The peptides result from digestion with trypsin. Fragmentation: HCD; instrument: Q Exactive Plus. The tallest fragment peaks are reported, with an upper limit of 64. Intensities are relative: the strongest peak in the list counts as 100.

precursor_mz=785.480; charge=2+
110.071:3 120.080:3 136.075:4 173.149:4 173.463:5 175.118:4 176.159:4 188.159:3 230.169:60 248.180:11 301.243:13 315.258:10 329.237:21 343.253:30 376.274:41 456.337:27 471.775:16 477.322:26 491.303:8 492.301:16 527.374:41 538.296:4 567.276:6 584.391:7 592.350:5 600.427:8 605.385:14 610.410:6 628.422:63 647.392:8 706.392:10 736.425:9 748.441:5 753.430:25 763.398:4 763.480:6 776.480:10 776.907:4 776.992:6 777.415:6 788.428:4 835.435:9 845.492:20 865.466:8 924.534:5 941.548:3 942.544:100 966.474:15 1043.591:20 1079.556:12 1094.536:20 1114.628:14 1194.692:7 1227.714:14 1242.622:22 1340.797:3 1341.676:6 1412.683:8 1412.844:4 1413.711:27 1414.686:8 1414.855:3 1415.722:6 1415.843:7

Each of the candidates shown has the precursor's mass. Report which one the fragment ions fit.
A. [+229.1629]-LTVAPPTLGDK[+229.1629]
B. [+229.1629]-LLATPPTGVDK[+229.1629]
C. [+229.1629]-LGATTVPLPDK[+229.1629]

B; [+229.1629]-LLATPPTGVDK[+229.1629]. Counting the matched b and y ions gives 5 for A, 15 for B and 5 for C.

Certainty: 0.99
Assigned peaks: cleaved tag = 230.169; a(1)+ = 315.258; b(1)+ = 343.253; y(1)+ = 376.274; b(2)+ = 456.337; y(7)++ = 471.775; y(2)+ = 491.303; b(3)+ = 527.374; int(PPTGVD) = 567.276; a(4)+ = 600.427; b(4)-H2O+ = 610.410; b(4)+ = 628.422; y(4)+ = 647.392; y(5)+ = 748.441; precursor-H2O++ = 776.480; y(6)+ = 845.492; y(7)-H2O+ = 924.534; y(7)+ = 942.544; y(8)+ = 1043.591; y(9)+ = 1114.628; b(10)+ = 1194.692; y(10)+ = 1227.714
Another precursor seems to contribute: [+229.1629]-VYLMENDTK[+229.1629] [z=2] - y(2)+ = 477.322; b(2)+ = 492.301; y(3)+ = 592.350; b(3)+ = 605.385; y(4)+ = 706.392; b(4)+ = 736.425; y(5)+ = 835.435; b(5)+ = 865.466; y(6)+ = 966.474; y(7)+ = 1079.556; b(7)+ = 1094.536; y(8)+ = 1242.622